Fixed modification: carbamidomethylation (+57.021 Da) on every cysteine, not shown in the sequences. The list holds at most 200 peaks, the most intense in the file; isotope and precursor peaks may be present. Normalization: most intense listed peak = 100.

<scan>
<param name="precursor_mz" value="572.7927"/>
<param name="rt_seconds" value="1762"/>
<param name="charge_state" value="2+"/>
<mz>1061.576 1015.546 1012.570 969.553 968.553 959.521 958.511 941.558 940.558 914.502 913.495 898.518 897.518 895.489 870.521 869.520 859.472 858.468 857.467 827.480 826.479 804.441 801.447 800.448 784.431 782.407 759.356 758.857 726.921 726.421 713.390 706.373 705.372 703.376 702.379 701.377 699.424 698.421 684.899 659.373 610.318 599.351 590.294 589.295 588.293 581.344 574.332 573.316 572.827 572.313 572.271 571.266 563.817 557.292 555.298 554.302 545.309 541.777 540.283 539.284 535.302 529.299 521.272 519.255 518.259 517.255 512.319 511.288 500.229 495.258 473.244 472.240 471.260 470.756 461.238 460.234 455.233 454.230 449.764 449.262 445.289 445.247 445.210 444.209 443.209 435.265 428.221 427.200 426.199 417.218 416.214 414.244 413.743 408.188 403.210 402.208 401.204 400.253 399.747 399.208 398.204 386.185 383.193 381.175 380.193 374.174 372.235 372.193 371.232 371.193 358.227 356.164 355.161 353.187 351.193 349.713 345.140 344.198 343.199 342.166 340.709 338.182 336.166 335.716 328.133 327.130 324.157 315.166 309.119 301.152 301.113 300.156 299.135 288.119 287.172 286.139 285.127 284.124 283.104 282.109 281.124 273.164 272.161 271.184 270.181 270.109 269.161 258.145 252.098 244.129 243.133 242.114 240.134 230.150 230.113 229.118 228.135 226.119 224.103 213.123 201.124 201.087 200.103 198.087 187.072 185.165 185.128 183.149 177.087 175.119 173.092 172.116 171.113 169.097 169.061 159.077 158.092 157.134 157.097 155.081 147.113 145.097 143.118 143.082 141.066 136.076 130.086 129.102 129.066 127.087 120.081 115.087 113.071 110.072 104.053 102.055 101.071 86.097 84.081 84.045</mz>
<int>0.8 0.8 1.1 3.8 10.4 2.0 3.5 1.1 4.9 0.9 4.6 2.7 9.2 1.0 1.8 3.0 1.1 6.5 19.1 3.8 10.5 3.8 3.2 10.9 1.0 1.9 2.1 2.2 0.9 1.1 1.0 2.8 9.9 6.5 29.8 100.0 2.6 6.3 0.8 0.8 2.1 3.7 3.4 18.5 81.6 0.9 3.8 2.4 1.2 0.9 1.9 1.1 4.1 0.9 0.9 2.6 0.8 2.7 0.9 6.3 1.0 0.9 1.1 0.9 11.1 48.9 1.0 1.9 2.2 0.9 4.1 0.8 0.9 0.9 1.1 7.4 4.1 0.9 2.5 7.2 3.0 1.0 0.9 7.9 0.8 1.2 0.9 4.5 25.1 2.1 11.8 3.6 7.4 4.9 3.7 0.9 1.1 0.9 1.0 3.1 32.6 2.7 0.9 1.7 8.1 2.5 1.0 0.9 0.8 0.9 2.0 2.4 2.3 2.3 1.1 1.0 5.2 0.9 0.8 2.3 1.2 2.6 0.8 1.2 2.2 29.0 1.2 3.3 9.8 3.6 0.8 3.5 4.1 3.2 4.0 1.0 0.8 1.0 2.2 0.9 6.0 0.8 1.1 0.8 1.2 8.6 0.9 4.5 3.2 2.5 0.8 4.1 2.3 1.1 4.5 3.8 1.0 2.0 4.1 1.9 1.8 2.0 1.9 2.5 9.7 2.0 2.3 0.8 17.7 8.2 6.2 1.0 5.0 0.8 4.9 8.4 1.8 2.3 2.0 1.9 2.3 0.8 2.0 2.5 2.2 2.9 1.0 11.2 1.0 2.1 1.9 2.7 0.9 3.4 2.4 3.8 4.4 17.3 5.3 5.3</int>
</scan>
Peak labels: [(175.119, "y1+ +R"), (403.210, "y3+ +PM"), (460.234, "y4+ +G"), (517.255, "y5+ +G"), (588.293, "y6+ +A"), (701.377, "y7+ +I"), (351.193, "y7++"), (800.448, "y8+ +V"), (857.467, "y9+ +G"), (958.511, "y10+ +T"), (187.072, "b2+ +EG"), (288.119, "b3+ +T"), (345.140, "b4+ +G"), (444.209, "b5+ +V"), (557.292, "b6+ +I"), (158.092, "y1-NH3+"), (386.185, "y3-NH3+"), (443.209, "y4-NH3+"), (500.229, "y5-NH3+"), (286.139, "y6-NH3++"), (470.756, "y10-H2O++"), (169.061, "b2-H2O+"), (270.109, "b3-H2O+"), (327.130, "b4-H2O+"), (426.199, "b5-H2O+"), (539.284, "b6-H2O+"), (610.318, "b7-H2O+"), (102.055, "a1+"), (159.077, "a2+"), (416.214, "a5+"), (529.299, "a6+"), (101.071, "int(AG-CO)"), (127.087, "int(GP-CO)"), (129.066, "int(AG)"), (129.102, "int(GV-CO)"), (155.081, "int(GP)"), (157.097, "int(GV)"), (157.134, "int(IA-CO)"), (185.128, "int(IA)"), (240.134, "int(TGV-H2O)"), (258.145, "int(TGV)"), (270.181, "int(GVI)"), (315.166, "int(GTGV)"), (371.232, "int(TGVI)"), (84.045, "immonium E-H2O"), (86.097, "immonium L/I"), (104.053, "immonium M"), (328.133, "b4-H2O+ iso1"), (417.218, "a5+ iso1"), (427.200, "b5-H2O+ iso1"), (445.210, "b5+ iso1"), (461.238, "y4+ iso1"), (471.260, "y10-H2O++ iso1"), (518.259, "y5+ iso1"), (540.283, "b6-H2O+ iso1"), (589.295, "y6+ iso1"), (590.294, "y6+ iso2"), (702.379, "y7+ iso1"), (801.447, "y8+ iso1"), (858.468, "y9+ iso1"), (859.472, "y9+ iso2"), (959.521, "y10+ iso1")]
Interpretation: EGTGVIAGGPMR
Match confidence: high, 99%
PTMs: none
Chemical formula: C47H81N15O16S
Calculated monoisotopic mass: 1143.5706 Da
Precursor error: +0.2 ppm
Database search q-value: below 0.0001
Species: Cupriavidus necator
Observed mass: 1143.571 Da
Another precursor seems to contribute: KVEVAEGSLVMEAARK (3+, m/z 572.98): y1+ 147.113, y4+ 445.289, y5+ 574.332, y6+ 705.372, y7+ 804.441, b9+ 913.495, b10+ 1012.570, y10+ 1061.576

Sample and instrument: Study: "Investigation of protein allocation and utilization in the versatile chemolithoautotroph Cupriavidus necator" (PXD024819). This sample is of Cupriavidus necator H16 origin. Conditions of this sample: strain: H16 (DSM 428); genome: GCA_000009285.2; material: whole cells; setting: chemostat steady state; medium: minimal medium, ammonium limitation (fructose carbon source); dilution rate: 0.20 per hour. The protease here was trypsin. Acquired on Q Exactive HF with HCD.